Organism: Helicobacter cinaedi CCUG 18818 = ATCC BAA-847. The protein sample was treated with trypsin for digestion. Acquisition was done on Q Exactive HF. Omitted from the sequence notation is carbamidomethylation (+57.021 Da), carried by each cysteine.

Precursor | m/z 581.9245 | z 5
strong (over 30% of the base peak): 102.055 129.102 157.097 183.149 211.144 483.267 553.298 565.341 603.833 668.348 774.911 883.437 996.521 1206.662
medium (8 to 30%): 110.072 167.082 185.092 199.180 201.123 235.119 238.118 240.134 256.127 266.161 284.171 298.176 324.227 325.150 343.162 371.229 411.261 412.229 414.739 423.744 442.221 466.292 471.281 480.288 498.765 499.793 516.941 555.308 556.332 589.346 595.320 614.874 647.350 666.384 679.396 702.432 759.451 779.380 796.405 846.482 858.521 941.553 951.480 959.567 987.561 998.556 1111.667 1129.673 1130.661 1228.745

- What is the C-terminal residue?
  Lysine, symbol K.

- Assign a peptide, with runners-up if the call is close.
  EKIPHIQIIGVEPSASPLLSQGQAGAHK
Certainty: 0.99

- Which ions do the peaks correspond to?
  102.06 a1, 110.07 immonium H, 129.10 y1-H2O, 157.10 internal GV, 167.08 internal PS-H2O, 183.15 internal IP-CO, 185.09 internal PS, 201.12 internal LS, 211.14 internal IP, 235.12 internal PH, 238.12 internal PSA-H2O, 240.13 b2-H2O, 256.13 internal PSA, 266.16 y2-H2O, 284.17 y2, 298.18 internal SPL, 324.23 internal PLL, 343.16 internal PSAS, 371.23 b3, 411.26 internal SPLL, 412.23 y4, 414.74 b7-H2O++, 423.74 b7++, 442.22 y9++, 471.28 b8-H2O++, 480.29 b8++, 483.27 y5, 498.77 y10++, 516.94 y16+++, 553.30 internal PSASPL, 555.31 y11++, 556.33 b10-H2O++, 565.34 b10++, 589.35 internal PHIQI, 595.32 y12-NH3++, 603.83 y12++, 614.87 b11++, 647.35 y13++, 668.35 y7, 679.40 b12++, 702.43 internal PHIQII, 774.91 y16++, 779.38 y8-NH3, 796.41 y8, 846.48 b7, 883.44 y9, 941.55 b8-H2O, 959.57 b8, 996.52 y10, 1111.67 b10-H2O, 1129.67 b10, 1206.66 y12, 1228.75 b11

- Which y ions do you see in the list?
  y2, y4, y5, y7, y8, y9, y10, y11, y12, y13 and y16.

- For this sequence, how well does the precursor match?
  The theoretical m/z is 581.9237, which gives an error of +1.4 ppm.

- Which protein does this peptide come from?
  Cysteine synthase (cysK_2, A0AAI8QFI1), residues 188 to 215.